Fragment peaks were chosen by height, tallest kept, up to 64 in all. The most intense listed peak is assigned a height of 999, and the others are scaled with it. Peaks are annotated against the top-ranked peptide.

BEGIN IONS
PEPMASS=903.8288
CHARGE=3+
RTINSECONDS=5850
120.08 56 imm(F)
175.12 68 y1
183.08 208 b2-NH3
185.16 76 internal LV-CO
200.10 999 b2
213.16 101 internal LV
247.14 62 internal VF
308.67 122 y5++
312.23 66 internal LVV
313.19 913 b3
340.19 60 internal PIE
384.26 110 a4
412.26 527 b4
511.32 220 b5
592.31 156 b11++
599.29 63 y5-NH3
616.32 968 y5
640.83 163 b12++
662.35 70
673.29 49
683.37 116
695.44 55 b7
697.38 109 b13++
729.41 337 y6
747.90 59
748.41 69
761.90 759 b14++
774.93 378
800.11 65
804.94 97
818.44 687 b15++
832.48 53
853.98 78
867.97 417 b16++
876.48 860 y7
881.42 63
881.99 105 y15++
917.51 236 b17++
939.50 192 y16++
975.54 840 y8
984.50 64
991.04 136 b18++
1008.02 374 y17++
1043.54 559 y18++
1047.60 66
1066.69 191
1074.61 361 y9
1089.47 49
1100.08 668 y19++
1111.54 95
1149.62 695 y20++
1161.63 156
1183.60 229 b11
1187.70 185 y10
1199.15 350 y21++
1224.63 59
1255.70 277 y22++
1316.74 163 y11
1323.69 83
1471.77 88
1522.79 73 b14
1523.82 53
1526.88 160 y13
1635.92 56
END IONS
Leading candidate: AQLVVIAHDVDPIELVVFLPALC[Carbamidomethyl]R with a sodium ion in place of a proton (+21.982 Da); the site is not settled
Confidence in the match: very likely
Protein's organism: Homo sapiens; Measured neutral mass: 2708.465 Da

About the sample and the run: Sample origin: Homo sapiens. SILAC-labelled (Arg10/Lys6 vs light) human kidney cells treated with 1 mM MG132 for 16 h; urea lysis, Lys-C/trypsin digestion, anti-K-ε-GG ubiquitin remnant enrichment, nanoLC-MS/MS on Orbitrap Elite. Conditions of this sample: material: kidney cells; treatment: proteasome inhibitor MG132; dose: 1 mM; time: 16 hours; medium: SILAC DMEM with 10% dialyzed fetal bovine serum; extract: K-ε-GG ubiquitin remnant peptide enrichment; method: SILAC (heavy Arg10/Lys6 vs light), Orbitrap Elite; silac mix: ASB11 overexpression (heavy) vs empty vector (light). Protease: trypsin. These are HCD spectra.